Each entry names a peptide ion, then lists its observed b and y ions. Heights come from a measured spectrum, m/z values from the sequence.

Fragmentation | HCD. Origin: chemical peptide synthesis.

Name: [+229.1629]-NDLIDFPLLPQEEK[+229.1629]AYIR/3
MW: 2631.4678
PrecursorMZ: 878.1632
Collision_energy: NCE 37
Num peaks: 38
175.119 120 y(1)
288.203 20 y(2)
344.213 60 b(1)
440.284 50 y(5)^2
451.266 20 y(3)
459.240 330 b(2)
504.806 40 y(6)^2
522.303 30 y(4)
569.327 10 y(7)^2
572.324 300 b(3)
633.356 10 y(8)^2
681.883 490 y(9)^2
685.408 140 b(4)
738.425 90 y(10)^2
800.435 999 b(5)
843.493 110 y(12)^2
879.561 50 y(5)
917.027 140 y(13)^2
947.504 619 b(6)
974.541 30 y(14)^2
1008.604 60 y(6)
1031.083 20 y(15)^2
1044.556 60 b(7)
1056.093 10 b(14)^2
1087.625 20 y(16)^2
1091.612 20 b(15)^2
1137.646 50 y(7)
1157.640 180 b(8)
1173.143 10 b(16)^2
1229.685 30 b(17)^2
1265.705 50 y(8)
1270.724 70 b(9)
1362.758 869 y(9)
1475.842 100 y(10)
1588.926 50 y(11)
1685.979 110 y(12)
1833.047 20 y(13)
1948.074 10 y(14)

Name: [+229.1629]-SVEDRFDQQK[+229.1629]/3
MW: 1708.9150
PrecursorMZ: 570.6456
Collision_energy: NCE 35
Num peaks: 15
317.202 90 b(1)
376.276 639 y(1)
408.724 110 b(5)^2
416.271 100 b(2)
504.334 160 y(2)
525.798 290 y(6)^2
539.772 999 b(7)^2
545.313 300 b(3)
583.312 320 y(7)^2
632.393 440 y(3)
660.340 210 b(4)
667.831 40 b(9)^2
697.367 100 y(9)^2
747.420 70 y(4)
894.488 80 y(5)

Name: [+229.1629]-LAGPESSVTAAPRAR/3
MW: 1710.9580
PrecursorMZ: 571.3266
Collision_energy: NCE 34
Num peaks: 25
175.119 903 y(1)
246.156 134 y(2)
250.159 134 y(4)^2
285.677 154 y(5)^2
343.254 538 b(1)
371.720 327 y(7)^2
414.291 384 b(2)
421.254 211 y(8)^2
464.770 96 y(9)^2
471.313 999 b(3)
499.310 403 y(4)
508.286 538 y(10)^2
570.347 250 y(5)
572.807 576 y(11)^2
621.333 173 y(12)^2
641.384 346 y(6)
649.844 307 y(13)^2
685.363 596 y(14)^2
697.408 615 b(5)
733.912 96 b(13)^2
742.432 730 y(7)
769.430 154 b(14)^2
784.440 269 b(6)
871.472 461 b(7)
970.541 96 b(8)

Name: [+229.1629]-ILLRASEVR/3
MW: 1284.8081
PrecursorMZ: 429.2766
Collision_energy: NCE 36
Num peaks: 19
175.119 939 y(1)
245.635 20 y(4)^2
274.187 609 y(2)
281.153 10 y(5)^2
343.254 659 b(1)
359.204 50 y(6)^2
363.265 220 b(4)^2
398.784 40 b(5)^2
403.230 130 y(3)
415.746 60 y(7)^2
442.300 190 b(6)^2
456.338 969 b(2)
472.288 230 y(8)^2
490.262 460 y(4)
506.821 999 b(7)^2
556.355 200 b(8)^2
561.299 739 y(5)
569.422 280 b(3)
1012.635 30 b(7)

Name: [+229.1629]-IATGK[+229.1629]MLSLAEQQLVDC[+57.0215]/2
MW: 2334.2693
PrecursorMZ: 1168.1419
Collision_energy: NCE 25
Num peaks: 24
294.075 50 y(2)
343.254 50 b(1)
393.144 30 y(3)
414.291 30 b(2)
506.228 40 y(4)
515.339 20 b(3)
634.286 50 y(5)
687.433 20 b(9)^2
722.952 30 b(10)^2
762.345 70 y(6)
787.473 60 b(11)^2
851.502 120 b(12)^2
891.388 20 y(7)
915.532 320 b(13)^2
929.618 30 b(5)
962.425 20 y(8)
972.074 639 b(14)^2
1021.608 999 b(15)^2
1060.659 20 b(6)
1079.121 739 b(16)^2
1173.743 70 b(7)
1260.775 30 b(8)
1373.859 30 b(9)
1444.896 30 b(10)

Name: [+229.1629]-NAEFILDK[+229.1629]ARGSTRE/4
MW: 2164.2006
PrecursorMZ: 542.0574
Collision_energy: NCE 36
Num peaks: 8
378.558 999 y(8)^3
415.250 125 b(2)
541.312 250 y(12)^3
544.293 500 b(3)
549.263 125 y(5)
673.390 250 b(14)^3
681.389 125 y(10)^2
691.361 500 b(4)

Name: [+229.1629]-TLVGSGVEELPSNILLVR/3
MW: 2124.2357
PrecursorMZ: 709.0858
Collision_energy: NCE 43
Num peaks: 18
175.119 300 y(1)
274.187 60 y(2)
331.218 190 b(1)
444.302 410 b(2)
500.355 140 y(4)
543.370 290 b(3)
600.392 230 b(4)
613.440 60 y(5)
687.424 220 b(5)
727.482 70 y(6)
744.445 889 b(6)
814.515 160 y(7)
843.514 350 b(7)
911.567 999 y(8)
972.556 260 b(8)
1024.651 60 y(9)
1101.599 180 b(9)
1153.694 70 y(10)